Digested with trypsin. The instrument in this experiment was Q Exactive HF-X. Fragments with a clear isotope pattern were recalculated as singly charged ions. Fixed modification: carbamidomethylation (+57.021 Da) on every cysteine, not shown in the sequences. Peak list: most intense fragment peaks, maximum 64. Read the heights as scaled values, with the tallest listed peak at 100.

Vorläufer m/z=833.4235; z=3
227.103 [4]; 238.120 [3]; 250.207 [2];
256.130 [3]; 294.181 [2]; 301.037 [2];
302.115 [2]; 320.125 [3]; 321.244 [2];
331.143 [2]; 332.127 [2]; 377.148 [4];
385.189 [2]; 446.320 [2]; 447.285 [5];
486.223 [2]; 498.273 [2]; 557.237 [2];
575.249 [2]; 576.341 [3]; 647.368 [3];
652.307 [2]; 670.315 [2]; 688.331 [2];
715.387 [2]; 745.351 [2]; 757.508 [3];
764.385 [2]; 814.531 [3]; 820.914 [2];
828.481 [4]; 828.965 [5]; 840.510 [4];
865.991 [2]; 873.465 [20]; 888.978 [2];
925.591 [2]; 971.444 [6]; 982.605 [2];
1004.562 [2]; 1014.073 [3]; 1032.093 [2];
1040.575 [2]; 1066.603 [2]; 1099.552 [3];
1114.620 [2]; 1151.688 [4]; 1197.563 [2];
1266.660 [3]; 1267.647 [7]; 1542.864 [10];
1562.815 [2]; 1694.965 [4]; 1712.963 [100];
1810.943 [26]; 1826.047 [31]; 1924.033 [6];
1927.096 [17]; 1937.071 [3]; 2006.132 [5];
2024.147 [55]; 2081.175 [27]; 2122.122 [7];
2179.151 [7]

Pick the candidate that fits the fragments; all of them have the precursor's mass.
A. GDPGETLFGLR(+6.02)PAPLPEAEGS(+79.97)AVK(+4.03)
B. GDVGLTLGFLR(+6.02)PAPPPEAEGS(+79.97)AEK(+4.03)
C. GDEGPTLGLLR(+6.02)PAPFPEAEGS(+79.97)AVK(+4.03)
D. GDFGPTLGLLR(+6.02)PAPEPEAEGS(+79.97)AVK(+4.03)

Answer: D
How many b and y ions does each candidate match? 6 for A, 2 for B, 6 for C and 15 for D.

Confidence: near certain, 99%
Assignments: 227.10 = internal PE, 238.12 = internal GPT-H2O, 250.21 = y2, 256.13 = internal GPT, 302.12 = b3-H2O, 320.13 = b3, 321.24 = y3, 377.15 = b4, 446.32 = internal GLLR(+6.02), 447.29 = y5-H3PO4, 486.22 = y9²⁺, 557.24 = b6-H2O, 575.25 = b6, 647.37 = y7-H3PO4, 670.32 = b7-H2O, 688.33 = b7, 715.39 = y14-H3PO4²⁺, 745.35 = b8, 764.39 = y14²⁺, 820.91 = y15²⁺, 828.48 = y16-H3PO4²⁺, 873.47 = y9-H3PO4, 971.44 = y9, 1099.55 = y11-H3PO4, 1114.62 = y22-H3PO4²⁺, 1267.65 = y13-H3PO4, 1542.86 = y15-H3PO4, 1712.96 = y17-H3PO4, 1810.94 = y17, 1826.05 = y18-H3PO4, 1924.03 = y18, 1927.10 = y19-H3PO4, 2024.15 = y20-H3PO4, 2081.18 = y21-H3PO4, 2122.12 = y20, 2179.15 = y21